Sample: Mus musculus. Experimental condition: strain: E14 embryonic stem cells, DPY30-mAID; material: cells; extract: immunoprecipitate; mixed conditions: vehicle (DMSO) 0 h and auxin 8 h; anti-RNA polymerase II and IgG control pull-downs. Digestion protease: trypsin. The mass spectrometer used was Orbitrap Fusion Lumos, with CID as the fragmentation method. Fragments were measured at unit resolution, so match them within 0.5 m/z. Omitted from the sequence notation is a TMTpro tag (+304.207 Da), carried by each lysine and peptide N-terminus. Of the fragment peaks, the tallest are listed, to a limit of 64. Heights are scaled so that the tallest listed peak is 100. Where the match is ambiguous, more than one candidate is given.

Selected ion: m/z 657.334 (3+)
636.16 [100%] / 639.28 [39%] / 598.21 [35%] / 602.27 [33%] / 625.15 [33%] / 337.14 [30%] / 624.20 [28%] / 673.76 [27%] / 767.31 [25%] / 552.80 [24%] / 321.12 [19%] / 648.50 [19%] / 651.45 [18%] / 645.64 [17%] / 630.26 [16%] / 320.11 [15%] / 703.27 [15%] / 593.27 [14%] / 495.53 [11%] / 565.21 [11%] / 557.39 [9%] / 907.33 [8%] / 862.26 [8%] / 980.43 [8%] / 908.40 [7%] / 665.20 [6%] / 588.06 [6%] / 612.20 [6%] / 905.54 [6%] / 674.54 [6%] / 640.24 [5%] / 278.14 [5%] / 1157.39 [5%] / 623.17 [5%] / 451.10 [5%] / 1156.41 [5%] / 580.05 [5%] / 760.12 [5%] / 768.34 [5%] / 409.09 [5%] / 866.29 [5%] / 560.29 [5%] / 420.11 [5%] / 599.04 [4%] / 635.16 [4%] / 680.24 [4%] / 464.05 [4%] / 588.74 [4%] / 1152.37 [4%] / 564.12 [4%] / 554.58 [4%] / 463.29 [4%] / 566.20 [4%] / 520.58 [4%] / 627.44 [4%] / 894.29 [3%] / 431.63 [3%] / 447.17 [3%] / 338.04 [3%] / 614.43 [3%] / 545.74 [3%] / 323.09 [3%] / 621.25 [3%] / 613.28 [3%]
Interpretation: M(ox)GDTHQNVSDNK - secure, 99%
Molecular formula: C68[13C]14H134N20[15N]4O29S
Share of listed intensity explained: 35%
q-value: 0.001
Organism: Mus musculus
Precursor neutral mass: 1968.980 Da
Fragment assignments: 431.63: b5^2+; 495.53: b6^2+; 552.80: b7^2+; 565.21: y2; 566.20: y2 isotope; 593.27: b8-H2O^2+; 602.27: b8^2+; 623.17: y8^2+; 624.20: b3; 645.64: b9^2+; 651.45: prec-H2O^3+; 673.76: y9^2+; 680.24: y3; 703.27: b10^2+; 767.31: y4; 768.34: y4 isotope; 862.26: b5; 980.43: y6